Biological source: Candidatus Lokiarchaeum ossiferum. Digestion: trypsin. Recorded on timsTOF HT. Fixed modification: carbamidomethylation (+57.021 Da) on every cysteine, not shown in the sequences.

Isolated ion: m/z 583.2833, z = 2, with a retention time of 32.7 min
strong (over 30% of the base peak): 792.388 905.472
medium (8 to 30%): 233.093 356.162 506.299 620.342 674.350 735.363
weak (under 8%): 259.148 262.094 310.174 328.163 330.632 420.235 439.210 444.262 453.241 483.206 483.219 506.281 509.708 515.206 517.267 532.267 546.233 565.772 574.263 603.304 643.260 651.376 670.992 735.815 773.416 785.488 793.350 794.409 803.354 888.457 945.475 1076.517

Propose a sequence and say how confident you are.
EMLGDNPVYK
Confidence in the match: 0.99

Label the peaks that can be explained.
a2+	233.09
y2+	310.17
b3-H2O+	356.16
y8++	453.24
y4+	506.30
y5+	620.34
y6+	735.36
y7+	792.39
y8-NH3+	888.46
y8+	905.47